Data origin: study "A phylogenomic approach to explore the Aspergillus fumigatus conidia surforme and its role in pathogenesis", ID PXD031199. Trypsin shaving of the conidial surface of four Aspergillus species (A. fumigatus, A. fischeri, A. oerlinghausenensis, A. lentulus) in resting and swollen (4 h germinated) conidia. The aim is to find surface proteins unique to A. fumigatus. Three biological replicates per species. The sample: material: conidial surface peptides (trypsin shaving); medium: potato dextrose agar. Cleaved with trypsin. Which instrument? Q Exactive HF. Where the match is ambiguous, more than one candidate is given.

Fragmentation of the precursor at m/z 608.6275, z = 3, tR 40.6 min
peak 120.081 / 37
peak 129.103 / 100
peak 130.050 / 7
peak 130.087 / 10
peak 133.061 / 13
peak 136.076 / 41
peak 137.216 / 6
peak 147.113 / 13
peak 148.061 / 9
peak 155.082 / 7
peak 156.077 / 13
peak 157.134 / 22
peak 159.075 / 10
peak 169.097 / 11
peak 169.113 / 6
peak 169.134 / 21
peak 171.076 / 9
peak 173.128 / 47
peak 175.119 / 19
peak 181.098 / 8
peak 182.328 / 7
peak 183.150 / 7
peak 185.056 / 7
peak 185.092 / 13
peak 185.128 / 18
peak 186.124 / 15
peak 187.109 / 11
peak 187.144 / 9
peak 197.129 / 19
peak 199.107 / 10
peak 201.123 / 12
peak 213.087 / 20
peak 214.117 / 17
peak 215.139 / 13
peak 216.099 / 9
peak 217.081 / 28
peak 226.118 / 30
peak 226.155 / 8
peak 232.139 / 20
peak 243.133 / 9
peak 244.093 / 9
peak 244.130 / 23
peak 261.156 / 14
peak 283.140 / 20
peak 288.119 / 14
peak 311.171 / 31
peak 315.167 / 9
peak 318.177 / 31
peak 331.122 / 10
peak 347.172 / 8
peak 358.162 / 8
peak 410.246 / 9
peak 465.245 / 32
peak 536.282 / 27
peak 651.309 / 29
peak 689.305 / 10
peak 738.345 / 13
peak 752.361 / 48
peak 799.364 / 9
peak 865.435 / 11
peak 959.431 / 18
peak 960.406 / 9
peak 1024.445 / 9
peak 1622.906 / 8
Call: LADKEGDTEITDAFGNK [almost certain, 99%]
PTMs: none; Precursor error: +1.2 ppm; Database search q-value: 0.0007
Labelled peaks:
ion	m/z
immonium F	120.081
y1-H2O	129.103
y1-NH3	130.087
y1	147.113
a2	157.134
b2	185.128
y2-NH3	244.130
y2	261.156
int TDA	288.119
int ADK	315.167
y3	318.177
y4	465.245
y5	536.282
y6	651.309
y7	752.361
y8	865.435
b9	959.431